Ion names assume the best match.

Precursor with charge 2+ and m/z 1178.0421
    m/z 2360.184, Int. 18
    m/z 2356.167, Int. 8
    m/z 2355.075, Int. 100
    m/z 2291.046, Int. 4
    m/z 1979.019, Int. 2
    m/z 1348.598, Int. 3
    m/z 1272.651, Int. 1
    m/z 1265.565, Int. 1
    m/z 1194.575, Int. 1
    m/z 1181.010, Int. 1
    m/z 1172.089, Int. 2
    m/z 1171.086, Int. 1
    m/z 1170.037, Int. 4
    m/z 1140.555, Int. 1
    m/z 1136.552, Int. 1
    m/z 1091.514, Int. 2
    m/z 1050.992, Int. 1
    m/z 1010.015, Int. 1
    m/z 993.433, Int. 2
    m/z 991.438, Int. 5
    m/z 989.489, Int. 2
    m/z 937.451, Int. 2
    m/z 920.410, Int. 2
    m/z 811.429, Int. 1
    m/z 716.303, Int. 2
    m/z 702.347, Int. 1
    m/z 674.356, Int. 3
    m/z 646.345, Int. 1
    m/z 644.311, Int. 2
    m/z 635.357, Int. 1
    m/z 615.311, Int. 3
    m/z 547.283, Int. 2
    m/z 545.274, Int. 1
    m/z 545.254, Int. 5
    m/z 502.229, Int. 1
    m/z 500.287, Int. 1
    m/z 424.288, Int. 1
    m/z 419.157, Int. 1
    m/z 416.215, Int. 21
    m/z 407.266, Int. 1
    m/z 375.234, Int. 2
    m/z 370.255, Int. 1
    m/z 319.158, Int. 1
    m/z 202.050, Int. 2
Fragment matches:
319.158 y3+ +DGK
416.215 y4+ +P
545.254 y5+ +E
920.410 y8+ +EM(+15.99)V
991.438 y9+ +A
1348.598 y12+ +EEV
500.287 b5+
615.311 b6+ +D
702.347 b7+ +S
1265.565 b12+
989.489 b10-H2O+
674.356 a7+
2355.075 precursor+
Likeliest peptide: IGVVMDSFSAEEVAEM(+15.99)VEPDGK
Estimated probability: 90%
Calculated monoisotopic mass: 2354.0658 Da; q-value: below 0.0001; Organism: Caulobacter vibrioides; Neutral mass: 2354.070 Da

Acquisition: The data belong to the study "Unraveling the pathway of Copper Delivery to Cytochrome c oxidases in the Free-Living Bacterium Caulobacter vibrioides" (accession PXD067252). The sample was obtained from Caulobacter vibrioides NA1000. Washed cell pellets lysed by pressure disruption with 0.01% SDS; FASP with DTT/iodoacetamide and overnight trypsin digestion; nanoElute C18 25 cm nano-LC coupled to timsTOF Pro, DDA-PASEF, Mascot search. Digested with trypsin. MS/MS acquired on timsTOF Pro.